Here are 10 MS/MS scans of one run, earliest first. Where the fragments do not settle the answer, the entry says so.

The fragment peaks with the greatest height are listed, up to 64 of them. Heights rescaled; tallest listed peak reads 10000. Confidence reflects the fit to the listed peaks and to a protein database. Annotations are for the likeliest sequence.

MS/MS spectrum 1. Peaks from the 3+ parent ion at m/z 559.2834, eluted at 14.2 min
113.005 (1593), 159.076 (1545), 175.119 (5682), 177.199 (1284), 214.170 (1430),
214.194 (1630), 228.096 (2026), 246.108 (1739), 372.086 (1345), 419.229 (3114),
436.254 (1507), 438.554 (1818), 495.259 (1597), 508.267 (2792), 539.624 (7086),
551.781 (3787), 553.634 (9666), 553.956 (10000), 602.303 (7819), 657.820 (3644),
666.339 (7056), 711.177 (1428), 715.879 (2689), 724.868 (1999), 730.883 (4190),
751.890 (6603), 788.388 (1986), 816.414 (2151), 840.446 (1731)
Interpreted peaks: 175.119 y1 +R; 508.267 y10++; 551.781 y11++ +S; 602.303 y12++ +T; 666.339 y13++ +Q; 715.879 y14++ +V; 159.076 b2 +TG; 246.108 b3 +S; 657.820 y13-NH3++; 228.096 b3-H2O
Candidate peptides:
1. TGSVQTSPSSTPGTGRR | 0.90
Calculated mass: 1674.8285 Da
Explained intensity: 38%

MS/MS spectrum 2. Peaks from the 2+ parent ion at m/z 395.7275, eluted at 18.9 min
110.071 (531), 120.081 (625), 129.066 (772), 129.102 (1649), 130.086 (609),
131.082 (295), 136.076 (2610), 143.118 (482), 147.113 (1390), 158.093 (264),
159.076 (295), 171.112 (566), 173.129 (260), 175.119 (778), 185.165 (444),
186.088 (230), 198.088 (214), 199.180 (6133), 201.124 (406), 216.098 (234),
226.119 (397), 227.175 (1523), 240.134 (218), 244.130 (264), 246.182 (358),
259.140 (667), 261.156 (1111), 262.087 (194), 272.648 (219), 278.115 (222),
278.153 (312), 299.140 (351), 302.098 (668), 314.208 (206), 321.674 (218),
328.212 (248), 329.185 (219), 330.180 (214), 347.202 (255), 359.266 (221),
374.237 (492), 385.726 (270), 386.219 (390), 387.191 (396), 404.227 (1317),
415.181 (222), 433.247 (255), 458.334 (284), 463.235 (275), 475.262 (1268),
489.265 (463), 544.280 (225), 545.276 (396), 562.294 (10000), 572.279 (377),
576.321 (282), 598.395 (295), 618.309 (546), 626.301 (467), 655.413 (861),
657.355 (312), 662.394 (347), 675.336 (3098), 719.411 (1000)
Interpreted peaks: 147.113 y1 +K; 246.182 y2 +V; 359.266 y3 +L; 458.334 y4 +V; 662.394 y6 +GM[Oxidation]; 719.411 y7 +G; 129.066 b2 +AG; 186.088 b3 +G; 545.276 b6 +M[Oxidation]VL; 129.102 y1-H2O; 130.086 y1-NH3; 598.395 y6-CH4SO; 655.413 y7-CH4SO; 158.093 a3
Candidate peptides:
1. AGGM[Oxidation]VLVK | 0.90
Calculated mass: 789.4419 Da
Explained intensity: 17%

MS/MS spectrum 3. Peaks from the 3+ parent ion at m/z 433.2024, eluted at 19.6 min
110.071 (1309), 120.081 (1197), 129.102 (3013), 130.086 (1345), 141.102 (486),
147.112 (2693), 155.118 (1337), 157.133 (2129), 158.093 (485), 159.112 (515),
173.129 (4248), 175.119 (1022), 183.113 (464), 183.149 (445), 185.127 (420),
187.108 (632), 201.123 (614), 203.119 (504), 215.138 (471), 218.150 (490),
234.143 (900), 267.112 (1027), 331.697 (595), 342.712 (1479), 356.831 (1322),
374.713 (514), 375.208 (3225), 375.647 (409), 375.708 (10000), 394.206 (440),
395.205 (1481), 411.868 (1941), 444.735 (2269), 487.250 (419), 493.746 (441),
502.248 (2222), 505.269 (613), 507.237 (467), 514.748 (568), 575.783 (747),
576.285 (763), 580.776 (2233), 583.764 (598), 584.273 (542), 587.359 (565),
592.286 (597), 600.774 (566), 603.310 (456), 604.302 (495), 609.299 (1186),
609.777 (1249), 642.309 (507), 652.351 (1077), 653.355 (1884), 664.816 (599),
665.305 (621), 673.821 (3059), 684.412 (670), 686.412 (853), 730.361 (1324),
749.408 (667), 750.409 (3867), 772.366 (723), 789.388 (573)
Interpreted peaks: 175.119 y1 +R; 789.388 y7; 395.205 y7++; 444.735 y8++ +V; 502.248 y9++ +D; 575.783 y10++ +F; 158.093 y1-NH3; 772.366 y7-NH3; 411.868 precursor-CH4SO+++; 120.081 imm(F); 576.285 y10++ iso1
Candidate peptides:
1. M[Oxidation]FDVGGQRSER | 0.99
Calculated mass: 1296.5881 Da
Explained intensity: 17%

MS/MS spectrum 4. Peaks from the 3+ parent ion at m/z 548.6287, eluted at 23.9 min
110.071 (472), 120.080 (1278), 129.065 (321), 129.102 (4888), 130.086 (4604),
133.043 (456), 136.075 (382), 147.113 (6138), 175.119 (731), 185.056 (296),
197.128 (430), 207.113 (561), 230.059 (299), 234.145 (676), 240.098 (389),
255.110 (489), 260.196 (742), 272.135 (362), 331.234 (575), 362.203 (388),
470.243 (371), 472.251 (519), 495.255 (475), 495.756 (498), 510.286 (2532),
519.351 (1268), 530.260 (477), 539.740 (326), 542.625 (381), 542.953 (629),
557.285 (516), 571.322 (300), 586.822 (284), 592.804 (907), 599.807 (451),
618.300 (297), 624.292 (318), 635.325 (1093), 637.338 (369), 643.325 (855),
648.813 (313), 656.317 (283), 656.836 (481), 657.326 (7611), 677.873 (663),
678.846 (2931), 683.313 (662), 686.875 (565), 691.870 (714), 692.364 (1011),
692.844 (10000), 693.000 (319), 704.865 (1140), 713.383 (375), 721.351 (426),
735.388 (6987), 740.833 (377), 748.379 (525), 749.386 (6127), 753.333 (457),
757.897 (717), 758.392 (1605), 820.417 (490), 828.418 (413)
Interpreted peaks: 147.113 y1 +K; 260.196 y2 +L; 331.234 y3 +A; 586.822 y10++; 637.338 y11++ +T; 686.875 y12++ +V; 510.286 y13+++ +R; 272.135 b2 +DR; 472.251 b4 +VT; 571.322 b5 +V; 828.418 b7 +QE; 557.285 b9++ +RE; 592.804 b10++ +A; 657.326 b11++ +E; 692.844 b12++ +A; 749.386 b13++ +L; 129.102 y1-H2O; 130.086 y1-NH3; 643.325 y6-NH3; 677.873 y12-H2O++; 255.110 b2-NH3; 648.813 b11-NH3++; 542.625 precursor-H2O+++; 542.953 precursor-NH3+++
Candidate peptides:
1. DRVTVQEREAEALK | 0.99
Calculated mass: 1642.8638 Da
Explained intensity: 62%

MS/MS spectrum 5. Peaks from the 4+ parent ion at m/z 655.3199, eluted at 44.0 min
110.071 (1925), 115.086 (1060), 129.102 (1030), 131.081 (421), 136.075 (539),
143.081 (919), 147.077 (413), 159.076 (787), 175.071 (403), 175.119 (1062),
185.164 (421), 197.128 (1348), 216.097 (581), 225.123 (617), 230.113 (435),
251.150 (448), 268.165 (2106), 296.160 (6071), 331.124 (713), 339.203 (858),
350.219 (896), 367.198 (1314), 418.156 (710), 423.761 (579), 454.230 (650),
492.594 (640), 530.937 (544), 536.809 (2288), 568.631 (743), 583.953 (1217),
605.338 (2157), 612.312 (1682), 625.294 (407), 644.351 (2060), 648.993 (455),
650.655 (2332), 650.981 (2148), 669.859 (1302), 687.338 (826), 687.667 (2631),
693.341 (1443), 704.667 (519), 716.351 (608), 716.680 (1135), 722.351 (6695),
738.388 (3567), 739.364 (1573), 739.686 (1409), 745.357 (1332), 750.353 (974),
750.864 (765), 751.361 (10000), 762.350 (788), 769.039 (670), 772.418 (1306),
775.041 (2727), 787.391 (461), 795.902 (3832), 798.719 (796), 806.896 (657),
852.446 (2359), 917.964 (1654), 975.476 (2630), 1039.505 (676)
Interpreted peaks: 175.119 y1 +R; 423.761 y7++; 536.809 y9++ +PE; 605.338 y10++ +H; 669.859 y11++ +E; 738.388 y12++ +H; 492.594 y12+++; 795.902 y13++ +D; 530.937 y13+++; 852.446 y14++ +I; 568.631 y14+++; 917.964 y15++ +M; 612.312 y15+++; 975.476 y16++ +D; 650.655 y16+++; 1039.505 y17++ +Q; 693.341 y17+++; 722.351 y18+++ +S; 751.361 y19+++ +S; 775.041 y20+++ +A; 798.719 y21+++ +A; 225.123 b2 +[Gln->pyro-Glu]-QL; 296.160 b3 +A; 367.198 b4 +A; 454.230 b5 +S; 787.391 y13-NH3++; 197.128 a2; 268.165 a3; 339.203 a4; 115.086 AA-CO internal; 131.081 AS-CO internal; 143.081 AA internal; 147.077 SS-CO internal; 159.076 AS internal; 175.071 SS internal; 216.097 SQ internal; 230.113 AAS internal; 331.124 SQD internal; 418.156 SSQD internal; 110.071 imm(H)
Candidate peptides:
1. [Gln->pyro-Glu]-QLAASSQDMIDHEHPESTRLTIR | 0.99
Calculated mass: 2617.2555 Da
Explained intensity: 74%

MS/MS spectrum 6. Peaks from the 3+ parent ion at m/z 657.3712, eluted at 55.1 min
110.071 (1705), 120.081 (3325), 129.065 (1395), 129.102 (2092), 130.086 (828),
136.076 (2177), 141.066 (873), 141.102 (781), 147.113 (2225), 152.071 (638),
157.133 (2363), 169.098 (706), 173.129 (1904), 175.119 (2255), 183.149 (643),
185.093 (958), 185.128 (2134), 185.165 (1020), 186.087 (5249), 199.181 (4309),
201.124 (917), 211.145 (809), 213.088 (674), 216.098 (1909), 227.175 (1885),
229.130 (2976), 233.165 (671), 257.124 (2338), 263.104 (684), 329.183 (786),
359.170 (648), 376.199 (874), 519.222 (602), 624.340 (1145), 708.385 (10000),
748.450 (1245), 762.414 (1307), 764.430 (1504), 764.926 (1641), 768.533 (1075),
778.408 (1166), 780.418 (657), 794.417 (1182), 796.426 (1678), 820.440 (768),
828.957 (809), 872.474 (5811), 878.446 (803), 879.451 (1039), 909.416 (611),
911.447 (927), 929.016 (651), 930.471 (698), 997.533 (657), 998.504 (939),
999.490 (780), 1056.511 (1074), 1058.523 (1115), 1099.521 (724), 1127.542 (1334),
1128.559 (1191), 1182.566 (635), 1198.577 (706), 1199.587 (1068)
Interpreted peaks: 175.119 y1 +R; 624.340 y10++; 708.385 y12++ +PA; 764.926 y13++ +L; 828.957 y14++ +Q; 872.474 y15++ +S; 929.016 y16++ +I; 227.175 b2 +II; 199.181 a2; 329.183 ISQ internal; 136.076 imm(Y)
Candidate peptides:
1. IISQLPAPALEYETLRR | 0.90
Calculated mass: 1969.0997 Da
Explained intensity: 32%

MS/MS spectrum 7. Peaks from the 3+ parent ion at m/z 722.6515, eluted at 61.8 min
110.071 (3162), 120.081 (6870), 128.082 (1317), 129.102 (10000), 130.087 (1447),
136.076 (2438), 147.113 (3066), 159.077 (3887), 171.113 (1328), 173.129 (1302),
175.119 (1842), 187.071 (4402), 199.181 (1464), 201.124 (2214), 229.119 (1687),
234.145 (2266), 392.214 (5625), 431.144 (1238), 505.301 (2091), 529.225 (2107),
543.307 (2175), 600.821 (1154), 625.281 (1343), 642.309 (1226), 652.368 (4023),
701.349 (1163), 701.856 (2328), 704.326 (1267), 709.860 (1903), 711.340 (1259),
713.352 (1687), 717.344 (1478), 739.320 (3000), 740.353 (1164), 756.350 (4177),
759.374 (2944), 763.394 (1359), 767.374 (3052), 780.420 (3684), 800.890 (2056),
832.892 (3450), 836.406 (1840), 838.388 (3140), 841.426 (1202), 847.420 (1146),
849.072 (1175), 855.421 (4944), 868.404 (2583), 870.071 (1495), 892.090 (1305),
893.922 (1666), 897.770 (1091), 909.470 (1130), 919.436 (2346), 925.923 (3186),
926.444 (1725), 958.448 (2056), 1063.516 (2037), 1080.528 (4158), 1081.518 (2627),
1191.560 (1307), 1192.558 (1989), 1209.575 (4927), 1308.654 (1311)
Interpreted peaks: 175.119 y1 +R; 543.307 y10++; 600.821 y11++ +D; 701.856 y13++ +AM; 759.374 y14++ +D; 832.892 y15++ +M[Oxidation]; 868.404 y16++ +A; 925.923 y17++ +D; 187.071 b2 +DA; 431.144 b4 +ED; 800.890 y15-CH4SO++; 836.406 y16-CH4SO++; 893.922 y17-CH4SO++; 159.077 a2
Candidate peptides:
1. DAEDAM[Oxidation]DAMDGAVLDGRELR | 0.45
2. DAEDAMDAM[Oxidation]DGAVLDGRELR | 0.40
The site of the modification is ambiguous.
Probable co-eluting peptide: LGEDNINVVEGNEQFISASK (3+), giving 147.113 y1; 171.113 b2; 234.145 y2; 392.214 y4; 505.301 y5; 529.225 b5; 642.309 b6; 652.368 y6; 756.350 b7; 780.420 y7; 855.421 b8; 909.470 y8; 1080.528 y10; 1209.575 y11

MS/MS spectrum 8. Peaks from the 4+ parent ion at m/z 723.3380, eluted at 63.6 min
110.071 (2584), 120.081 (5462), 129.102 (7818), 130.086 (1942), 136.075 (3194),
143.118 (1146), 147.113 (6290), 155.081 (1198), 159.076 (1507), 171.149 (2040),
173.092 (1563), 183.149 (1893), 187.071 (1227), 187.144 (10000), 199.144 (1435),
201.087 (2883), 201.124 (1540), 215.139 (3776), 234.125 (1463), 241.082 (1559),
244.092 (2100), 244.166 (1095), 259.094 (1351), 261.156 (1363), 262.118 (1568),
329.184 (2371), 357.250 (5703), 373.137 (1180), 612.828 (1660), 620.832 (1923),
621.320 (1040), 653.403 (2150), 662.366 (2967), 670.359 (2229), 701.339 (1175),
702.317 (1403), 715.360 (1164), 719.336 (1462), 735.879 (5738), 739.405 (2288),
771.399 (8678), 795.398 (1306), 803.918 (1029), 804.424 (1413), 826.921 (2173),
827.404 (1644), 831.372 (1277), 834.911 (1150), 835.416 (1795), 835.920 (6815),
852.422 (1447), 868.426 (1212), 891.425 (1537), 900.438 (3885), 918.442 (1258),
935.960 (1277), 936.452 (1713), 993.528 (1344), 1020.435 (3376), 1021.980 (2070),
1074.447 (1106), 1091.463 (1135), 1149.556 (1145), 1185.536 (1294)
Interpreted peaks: 147.113 y1 +K; 357.250 y3 +PL; 653.403 y6 +PAQ; 612.828 y10++; 662.366 y11++ +V; 735.879 y12++ +M[Oxidation]; 771.399 y13++ +A; 835.920 y14++ +E; 900.438 y15++ +E; 935.960 y16++ +A; 1021.980 y18++ +GD; 215.139 b2 +TL; 329.184 b3 +N; 719.336 b6 +FNE; 1020.435 b9 +EGD; 1091.463 b10 +A; 129.102 y1-H2O; 130.086 y1-NH3; 803.918 y14-CH4SO++; 826.921 y14-H2O++; 827.404 y14-NH3++; 1074.447 b10-NH3; 187.144 a2; 159.076 EG-CO internal; 173.092 AE-CO internal; 187.071 EG internal; 201.087 AE internal; 234.125 NF-CO internal; 241.082 EE-H2O internal; 244.092 NE internal; 259.094 EE internal; 262.118 NF internal; 373.137 NEE internal; 120.081 imm(F); 804.424 y14-CH4SO++ iso1
Candidate peptides:
1. TLNFNEEGDAEEAM[Oxidation]VDNWRPAQPLK | 0.99
Calculated mass: 2889.3239 Da
Explained intensity: 71%

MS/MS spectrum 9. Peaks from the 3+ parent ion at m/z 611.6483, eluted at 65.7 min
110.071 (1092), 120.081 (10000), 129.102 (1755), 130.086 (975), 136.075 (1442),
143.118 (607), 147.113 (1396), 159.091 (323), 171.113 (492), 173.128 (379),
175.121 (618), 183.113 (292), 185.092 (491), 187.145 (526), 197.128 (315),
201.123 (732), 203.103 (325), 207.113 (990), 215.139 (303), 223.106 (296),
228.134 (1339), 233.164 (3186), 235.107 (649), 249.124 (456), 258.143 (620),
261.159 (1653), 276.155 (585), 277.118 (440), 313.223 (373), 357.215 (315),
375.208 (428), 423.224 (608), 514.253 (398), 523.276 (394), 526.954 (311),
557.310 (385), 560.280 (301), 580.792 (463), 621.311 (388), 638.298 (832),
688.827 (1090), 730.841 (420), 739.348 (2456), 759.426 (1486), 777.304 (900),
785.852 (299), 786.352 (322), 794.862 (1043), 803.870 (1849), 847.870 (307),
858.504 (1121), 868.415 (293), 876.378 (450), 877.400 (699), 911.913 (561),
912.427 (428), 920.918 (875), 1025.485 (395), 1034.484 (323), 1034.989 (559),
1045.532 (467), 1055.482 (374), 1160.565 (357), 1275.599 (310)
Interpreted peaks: 147.113 y1 +K; 759.426 y7; 858.504 y8 +V; 777.304 b7; 876.378 b8 +V; 129.102 y1-H2O; 130.086 y1-NH3; 357.215 y3-H2O
Candidate peptides:
1. M[Oxidation]SINAEDVVVGDLVEVK | 0.90
Calculated mass: 1831.9237 Da
Explained intensity: 15%

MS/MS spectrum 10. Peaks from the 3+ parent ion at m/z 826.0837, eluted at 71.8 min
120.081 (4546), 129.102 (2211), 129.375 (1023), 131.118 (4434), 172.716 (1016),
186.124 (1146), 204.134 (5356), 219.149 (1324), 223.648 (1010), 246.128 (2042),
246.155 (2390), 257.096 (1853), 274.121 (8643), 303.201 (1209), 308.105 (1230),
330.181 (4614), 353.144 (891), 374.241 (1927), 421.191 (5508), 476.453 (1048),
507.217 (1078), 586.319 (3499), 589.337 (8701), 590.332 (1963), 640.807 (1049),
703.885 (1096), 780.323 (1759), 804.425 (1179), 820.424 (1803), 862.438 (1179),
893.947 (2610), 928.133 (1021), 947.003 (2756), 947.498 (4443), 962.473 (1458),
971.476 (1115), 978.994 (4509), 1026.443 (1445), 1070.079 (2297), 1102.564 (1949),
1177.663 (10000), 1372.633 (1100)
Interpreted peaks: 204.134 y2 +GK; 303.201 y3 +V; 374.241 y4 +A; 586.319 y6 +PD; 1177.663 y12; 589.337 y12++; 820.424 y16++; 893.947 y17++ +M[Oxidation]; 978.994 y19++ +GL; 274.121 b2 +LC[Carbamidomethyl]; 421.191 b3 +F; 129.102 y1-H2O; 186.124 y2-H2O; 947.003 y19-CH4SO++; 246.128 a2; 308.105 C[Carbamidomethyl]F internal; 120.081 imm(F); 947.498 y19-CH4SO++ iso1
Candidate peptides:
1. LC[Carbamidomethyl]FVGLM[Oxidation]SM[Oxidation]IDPPRAAVPDAVGK | 0.90
Calculated mass: 2475.2324 Da
Explained intensity: 65%

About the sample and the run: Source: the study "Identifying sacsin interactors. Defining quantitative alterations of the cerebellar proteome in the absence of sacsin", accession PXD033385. Species in the dataset: Homo sapiens and Mus musculus. Conditions of this sample: strain: C57BL/6; material: cerebellum; genotype: wild type; extract: whole tissue lysate (8 M urea); method: Orbitrap Exploris 480. The peptides result from digestion with trypsin. The fragments were produced by HCD.